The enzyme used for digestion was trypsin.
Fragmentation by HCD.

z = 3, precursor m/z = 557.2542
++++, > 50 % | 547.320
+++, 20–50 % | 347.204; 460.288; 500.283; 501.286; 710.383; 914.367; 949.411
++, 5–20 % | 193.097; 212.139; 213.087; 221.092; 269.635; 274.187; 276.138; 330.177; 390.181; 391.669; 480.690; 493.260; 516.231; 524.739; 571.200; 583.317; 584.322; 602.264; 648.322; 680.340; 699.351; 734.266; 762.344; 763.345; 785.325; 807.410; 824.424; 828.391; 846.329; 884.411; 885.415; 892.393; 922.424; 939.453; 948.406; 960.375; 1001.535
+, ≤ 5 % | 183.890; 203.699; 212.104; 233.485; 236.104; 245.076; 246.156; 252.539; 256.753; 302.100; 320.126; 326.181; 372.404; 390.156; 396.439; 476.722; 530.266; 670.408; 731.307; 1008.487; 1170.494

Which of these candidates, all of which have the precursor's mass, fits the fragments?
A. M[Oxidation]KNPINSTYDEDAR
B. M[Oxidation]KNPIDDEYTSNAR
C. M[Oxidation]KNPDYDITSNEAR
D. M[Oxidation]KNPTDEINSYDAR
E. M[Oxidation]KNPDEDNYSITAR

Pick E, M[Oxidation]KNPDEDNYSITAR. Matched b and y fragment ions: 3 for A, 3 for B, 4 for C, 3 for D and 14 for E.

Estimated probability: 0.99
Ion assignments: 212.10 int(NP); 212.14 b2-CH4SO; 213.09 int(PD); 245.08 int(DE); 246.16 y2; 276.14 b2; 326.18 b3-CH4SO; 330.18 y3-NH3; 347.20 y3; 390.18 b3; 460.29 y4; 480.69 b8++; 547.32 y5; 571.20 int(PDEDN); 602.26 b5; 710.38 y6; 731.31 b6; 734.27 int(PDEDNY); 824.42 y7; 846.33 b7; 922.42 y8-NH3; 939.45 y8; 960.38 b8